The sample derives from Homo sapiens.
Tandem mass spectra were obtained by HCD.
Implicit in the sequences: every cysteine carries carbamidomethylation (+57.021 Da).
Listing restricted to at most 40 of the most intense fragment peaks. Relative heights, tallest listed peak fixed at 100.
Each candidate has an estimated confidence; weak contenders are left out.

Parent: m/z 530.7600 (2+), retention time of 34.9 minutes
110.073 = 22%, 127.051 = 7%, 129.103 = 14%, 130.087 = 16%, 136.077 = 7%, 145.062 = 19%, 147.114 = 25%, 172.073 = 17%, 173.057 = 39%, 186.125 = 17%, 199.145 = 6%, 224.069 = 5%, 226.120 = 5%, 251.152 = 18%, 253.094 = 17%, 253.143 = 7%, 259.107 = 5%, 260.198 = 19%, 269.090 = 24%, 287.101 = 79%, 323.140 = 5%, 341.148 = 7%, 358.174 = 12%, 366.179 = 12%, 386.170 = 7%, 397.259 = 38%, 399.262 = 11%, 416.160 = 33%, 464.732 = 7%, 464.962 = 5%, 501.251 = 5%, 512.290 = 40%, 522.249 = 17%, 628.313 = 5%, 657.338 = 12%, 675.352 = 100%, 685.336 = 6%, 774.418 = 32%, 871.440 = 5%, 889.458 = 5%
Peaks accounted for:
imm H: 110.073
y1-H2O: 129.103
y1-NH3: 130.087
imm Y: 136.077
a2: 145.062
y1: 147.114
internal GN: 172.073
b2: 173.057
internal HL: 251.152
internal DH: 253.094
a3: 259.107
y2: 260.198
b3-H2O: 269.090
b3: 287.101
a4: 358.174
internal DHL: 366.179
b4: 386.170
y3: 397.259
internal YDH: 416.160
y8-NH3 2+: 464.732
y4: 512.290
p-NH3 2+: 522.249
y5-H2O: 657.338
y5: 675.352
y6: 774.418
y7-NH3: 871.440
Best match: DGNVYDHLK
Chance of being right: 99%
Chemical formula: C46H69N13O16; Calculated mass: 1059.4985 Da; Precursor mass error: +6.5 ppm; Explained intensity: 87%; From protein: F-BAR and double SH3 domains protein 2 (FCHSD2, O94868); Position in protein: 238-246; Species: Homo sapiens; Observed mass: 1059.505 Da